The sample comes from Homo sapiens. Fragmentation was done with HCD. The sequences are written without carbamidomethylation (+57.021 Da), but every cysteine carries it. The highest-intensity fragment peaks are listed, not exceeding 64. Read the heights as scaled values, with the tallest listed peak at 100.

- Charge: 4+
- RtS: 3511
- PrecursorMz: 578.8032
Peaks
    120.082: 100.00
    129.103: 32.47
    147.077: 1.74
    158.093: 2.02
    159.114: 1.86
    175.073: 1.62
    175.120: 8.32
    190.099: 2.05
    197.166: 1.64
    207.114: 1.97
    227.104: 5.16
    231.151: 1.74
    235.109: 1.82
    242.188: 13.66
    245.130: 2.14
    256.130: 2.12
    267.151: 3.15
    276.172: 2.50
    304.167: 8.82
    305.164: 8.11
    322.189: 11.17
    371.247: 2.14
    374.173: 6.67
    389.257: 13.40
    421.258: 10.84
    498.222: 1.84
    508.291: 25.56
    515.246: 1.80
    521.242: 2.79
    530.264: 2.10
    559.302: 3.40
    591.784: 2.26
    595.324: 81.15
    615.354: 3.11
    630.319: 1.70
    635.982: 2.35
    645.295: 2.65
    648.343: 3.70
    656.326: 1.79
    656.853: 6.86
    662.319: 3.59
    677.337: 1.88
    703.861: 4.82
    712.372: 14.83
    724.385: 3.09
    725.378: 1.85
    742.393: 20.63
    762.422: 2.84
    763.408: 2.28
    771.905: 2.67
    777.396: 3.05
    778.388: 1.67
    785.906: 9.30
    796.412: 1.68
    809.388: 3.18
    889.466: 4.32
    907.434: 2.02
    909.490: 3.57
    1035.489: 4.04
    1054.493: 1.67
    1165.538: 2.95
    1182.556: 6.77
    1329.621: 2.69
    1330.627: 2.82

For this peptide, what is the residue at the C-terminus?
Arginine, symbol R.

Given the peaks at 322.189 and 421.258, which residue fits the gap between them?
Gap of 99.069 observed, consistent with residue mass 99.068 for valine (V).

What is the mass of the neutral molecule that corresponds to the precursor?
Subtract 1.00728 from the m/z and multiply the result by 4: 2311.184 Da.

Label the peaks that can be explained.
120.082 immonium F; 147.077 internal SS-CO; 158.093 y(1)-NH3; 175.073 internal SS; 175.120 y(1); 207.114 internal FS-CO; 227.104 internal PE; 235.109 internal FS; 242.188 b(2); 245.130 internal FP; 276.172 internal KF; 305.164 y(2)-NH3; 322.189 y(2); 371.247 b(3)-H2O; 374.173 internal FPE; 389.257 b(3); 421.258 y(3); 508.291 y(4); 515.246 internal KEEQ; 521.242 internal FPEF; 595.324 y(5); 615.354 b(5); 648.343 b(10)++; 703.861 b(11)-NH3++; 712.372 b(11)++; 724.385 y(6)-H2O; 742.393 y(6); 762.422 b(6); 777.396 b(12)-NH3++; 785.906 b(12)++; 889.466 y(7); 909.490 b(7)

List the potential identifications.
IKFPEFFKEEQFFSSVFR (0.98)

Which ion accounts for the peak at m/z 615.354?
m/z 615.354 corresponds to b(5), i.e. the first 5 residues (IKFPE), charge 1+.

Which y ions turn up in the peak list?
y1, y2, y3, y4, y5, y6 and y7.

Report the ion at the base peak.
You are looking at immonium F at m/z 120.082, which corresponds to the immonium ion of phenylalanine.

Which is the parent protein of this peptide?
tRNA wybutosine-synthesizing protein 5 (TYW5, A2RUC4), residues 132 to 149.